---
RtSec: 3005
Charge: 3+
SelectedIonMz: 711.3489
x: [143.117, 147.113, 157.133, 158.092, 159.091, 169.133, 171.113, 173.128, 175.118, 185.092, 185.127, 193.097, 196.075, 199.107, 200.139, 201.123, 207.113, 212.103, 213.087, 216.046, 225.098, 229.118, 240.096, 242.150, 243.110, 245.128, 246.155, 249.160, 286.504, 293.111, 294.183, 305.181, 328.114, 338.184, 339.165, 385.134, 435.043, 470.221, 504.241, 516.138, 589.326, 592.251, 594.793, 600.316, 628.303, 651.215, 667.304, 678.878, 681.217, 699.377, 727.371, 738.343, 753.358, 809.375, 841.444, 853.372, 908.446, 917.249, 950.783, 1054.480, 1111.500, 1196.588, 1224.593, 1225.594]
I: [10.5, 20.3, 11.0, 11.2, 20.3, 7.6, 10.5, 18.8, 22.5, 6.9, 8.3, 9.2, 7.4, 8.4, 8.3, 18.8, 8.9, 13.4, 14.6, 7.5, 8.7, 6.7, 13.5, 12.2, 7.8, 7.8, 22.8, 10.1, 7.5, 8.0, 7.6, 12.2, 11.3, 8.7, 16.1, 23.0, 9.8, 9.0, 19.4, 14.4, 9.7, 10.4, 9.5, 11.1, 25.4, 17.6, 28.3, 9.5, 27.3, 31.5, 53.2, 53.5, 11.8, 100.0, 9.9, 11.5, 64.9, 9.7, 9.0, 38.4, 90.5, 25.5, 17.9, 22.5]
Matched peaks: 175.118 y1 +R | 246.155 y2 +A | 504.241 y4 +EE | 667.304 y5 +Y | 738.343 y6 +A | 809.375 y7 +A | 908.446 y8 +V | 628.303 b6 | 727.371 b7 +V | 1054.480 b10 +PDD | 1111.500 b11 +G | 1224.593 b12 +I | 158.092 y1-NH3 | 699.377 a7 | 1196.588 a12 | 143.117 int GI-CO | 171.113 int GI | 185.092 int PD-CO | 213.087 int PD | 242.150 int VAA | 293.111 int YE | 328.114 int PDD | 385.134 int PDDG | 1225.594 b12 isotope
Best match: EADRGVVPDDGIVAAYEEAR
How sure: almost certain
Chemical formula: C90H142N26O34; Calculated monoisotopic mass: 2131.0182 Da; Backbone bonds with an ion: 11 of 19; Taxon: Madurella mycetomatis; Measured neutral mass: 2131.025 Da; Residues whose order the peaks leave open: E1-V6, P8-D10

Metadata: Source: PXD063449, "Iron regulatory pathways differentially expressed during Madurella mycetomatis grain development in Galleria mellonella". The sample was prepared from Madurella mycetomatis. The digestion used trypsin. Instrument used: Q Exactive. Fragmentation used: HCD.